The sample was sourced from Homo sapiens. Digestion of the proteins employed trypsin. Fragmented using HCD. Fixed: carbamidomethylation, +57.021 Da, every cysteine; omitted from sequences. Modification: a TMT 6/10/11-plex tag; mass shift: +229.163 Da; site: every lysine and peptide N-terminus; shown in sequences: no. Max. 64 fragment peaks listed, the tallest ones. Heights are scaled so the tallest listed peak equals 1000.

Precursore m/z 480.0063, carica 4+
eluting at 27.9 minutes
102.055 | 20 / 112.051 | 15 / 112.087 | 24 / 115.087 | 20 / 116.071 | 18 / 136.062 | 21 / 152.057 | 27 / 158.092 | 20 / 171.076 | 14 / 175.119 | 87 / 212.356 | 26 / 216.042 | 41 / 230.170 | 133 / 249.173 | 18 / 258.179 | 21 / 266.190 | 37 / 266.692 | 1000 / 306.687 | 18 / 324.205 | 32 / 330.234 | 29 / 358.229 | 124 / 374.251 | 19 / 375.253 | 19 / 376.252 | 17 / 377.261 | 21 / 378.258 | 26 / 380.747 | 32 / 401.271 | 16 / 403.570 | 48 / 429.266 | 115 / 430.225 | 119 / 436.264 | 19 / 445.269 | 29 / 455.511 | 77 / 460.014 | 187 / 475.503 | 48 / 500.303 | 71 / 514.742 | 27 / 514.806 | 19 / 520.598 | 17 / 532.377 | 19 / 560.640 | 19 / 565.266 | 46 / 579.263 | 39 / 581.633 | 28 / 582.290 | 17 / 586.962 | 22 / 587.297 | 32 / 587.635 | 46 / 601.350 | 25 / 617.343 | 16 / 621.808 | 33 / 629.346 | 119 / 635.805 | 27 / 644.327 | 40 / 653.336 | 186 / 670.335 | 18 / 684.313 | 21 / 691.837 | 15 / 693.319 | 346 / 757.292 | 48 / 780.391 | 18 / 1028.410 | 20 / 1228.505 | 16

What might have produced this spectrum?
QAAEY[Phospho]REIDKR
Match confidence: 99%

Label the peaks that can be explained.
imm. E 102.055, imm. R-NH3 112.087, y(1)-NH3 158.092, y(1) 175.119, imm. Y(ph) 216.042, whole tag 230.170, y(2)-NH3 2+ 258.179, y(2) 2+ 266.692, y(3) 2+ 324.205, a(1) 330.234, b(1) 358.229, y(4) 2+ 380.747, a(2) 401.271, b(2) 429.266, y(7) 3+ 430.225, y(5)-H2O 2+ 436.264, y(5) 2+ 445.269, precursor-H3PO4 4+ 455.511, precursor-H2O 4+ 475.503, b(3) 500.303, b(6) 2+ 514.742, y(6)-NH3 2+ 514.806, y(10) 3+ 520.598, y(2) 532.377, b(7) 2+ 579.263, b(10) 3+ 581.633, a(4) 601.350, b(4) 629.346, b(8) 2+ 635.805, b(9)-H2O 2+ 684.313, b(9) 2+ 693.319, y(10) 2+ 780.391

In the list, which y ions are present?
y1, y2, y3, y4, y5, y7 and y10.

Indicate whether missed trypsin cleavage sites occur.
The number of missed sites is 2: after R6 and K10.